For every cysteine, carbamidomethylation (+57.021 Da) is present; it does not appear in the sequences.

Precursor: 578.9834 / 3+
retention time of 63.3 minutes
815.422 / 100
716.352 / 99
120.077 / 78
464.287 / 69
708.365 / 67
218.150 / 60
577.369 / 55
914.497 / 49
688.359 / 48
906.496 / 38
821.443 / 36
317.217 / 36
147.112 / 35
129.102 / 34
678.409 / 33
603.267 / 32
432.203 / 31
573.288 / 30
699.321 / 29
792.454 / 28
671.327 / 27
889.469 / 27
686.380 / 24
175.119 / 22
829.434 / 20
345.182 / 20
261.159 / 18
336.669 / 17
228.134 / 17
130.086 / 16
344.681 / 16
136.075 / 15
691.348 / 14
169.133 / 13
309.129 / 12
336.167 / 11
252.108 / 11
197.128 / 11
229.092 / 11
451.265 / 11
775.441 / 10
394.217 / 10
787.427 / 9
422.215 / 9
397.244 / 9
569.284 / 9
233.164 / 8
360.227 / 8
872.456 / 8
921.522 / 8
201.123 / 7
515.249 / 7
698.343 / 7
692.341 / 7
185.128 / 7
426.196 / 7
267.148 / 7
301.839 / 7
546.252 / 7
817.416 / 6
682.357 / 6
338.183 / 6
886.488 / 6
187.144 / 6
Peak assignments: {"y1 +K": 147.112, "y2 +A": 218.150, "y3 +V": 317.217, "y4 +F": 464.287, "y5 +L": 577.369, "y6 +T": 678.409, "y7 +N": 792.454, "y8 +N": 906.496, "b3 +FFH": 432.203, "b4 +N": 546.252, "b5 +G": 603.267, "b6 +L": 716.352, "b7 +I": 829.434, "y1-H2O": 129.102, "y1-NH3": 130.086, "y2-NH3": 201.123, "y7-NH3": 775.441, "y8-NH3": 889.469, "b6-H2O": 698.343, "b6-NH3": 699.321, "a2": 267.148, "a6": 688.359, "IN internal": 228.134, "NN internal": 229.092, "LF-CO internal": 233.164, "HN internal": 252.108, "LF internal": 261.159, "HNG internal": 309.129, "LFV internal": 360.227, "HNGL internal": 422.215}
Assignment: FFHNGLINNTLFVAK
Reliability: 0.99
Mods: none
Error: +1.8 ppm
Bonds covered: 12 of 14
Source protein: Fatty acid synthase subunit alpha (SMACR_00841, A0A8S8ZM27)
Residues: 1215-1229
Protein's organism: Sordaria macrospora
Order not fixed by the main ion series: F1-H3

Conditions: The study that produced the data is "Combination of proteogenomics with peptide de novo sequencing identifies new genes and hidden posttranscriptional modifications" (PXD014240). Species sampled: Sordaria macrospora. Conditions of this sample: strain: R19027 (wild type); genotype: wild type; genome: PRJNA391581; material: mycelium; time: 7 days; medium: BMM liquid medium; method: trypsin digestion, pH 8. Cleavage enzyme: trypsin.